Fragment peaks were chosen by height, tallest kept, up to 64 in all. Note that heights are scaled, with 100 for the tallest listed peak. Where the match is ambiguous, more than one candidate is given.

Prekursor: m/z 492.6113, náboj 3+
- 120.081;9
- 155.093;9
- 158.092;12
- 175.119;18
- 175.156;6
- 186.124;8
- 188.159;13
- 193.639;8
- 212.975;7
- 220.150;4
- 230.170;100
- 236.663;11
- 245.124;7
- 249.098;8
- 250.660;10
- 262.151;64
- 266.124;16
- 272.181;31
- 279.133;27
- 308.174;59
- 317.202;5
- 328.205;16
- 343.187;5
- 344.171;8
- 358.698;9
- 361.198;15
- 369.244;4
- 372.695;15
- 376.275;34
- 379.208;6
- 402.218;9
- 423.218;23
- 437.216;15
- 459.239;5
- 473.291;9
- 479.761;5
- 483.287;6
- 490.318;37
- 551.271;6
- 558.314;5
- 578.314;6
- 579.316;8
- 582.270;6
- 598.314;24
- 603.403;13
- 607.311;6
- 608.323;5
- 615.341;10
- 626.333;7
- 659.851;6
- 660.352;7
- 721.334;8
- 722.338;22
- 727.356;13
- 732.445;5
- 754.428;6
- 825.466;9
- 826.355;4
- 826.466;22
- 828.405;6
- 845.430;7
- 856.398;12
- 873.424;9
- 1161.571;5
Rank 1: (+229.16)-RNDEELNK(+229.16) - 99%
Modifications: a TMT 6/10/11-plex tag on the N-terminus and a TMT 6/10/11-plex tag on K8
Chemical formula: C56[13C]8H108N16[15N]2O21
Precursor error: -1.7 ppm
Bonds covered: 7 of 7
Precursor neutral mass: 1474.812 Da
Peak identities:
193.639 → b1(2+)
230.170 → intact tag
250.660 → b2(2+)
308.174 → b3(2+)
372.695 → b4(2+)
376.275 → y1
437.216 → b5(2+)
473.291 → y2-NH3
483.287 → b2-NH3
490.318 → y2
598.314 → b3-NH3
603.403 → y3
615.341 → b3
727.356 → b4-NH3
732.445 → y4
845.430 → a5
856.398 → b5-NH3
873.424 → b5

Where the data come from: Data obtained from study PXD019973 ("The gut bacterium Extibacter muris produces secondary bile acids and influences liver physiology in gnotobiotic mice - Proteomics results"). The biological material was derived from Mus musculus. Recorded for this sample: material: liver. The sample was digested using trypsin. Mass spectrometer used: Q Exactive HF.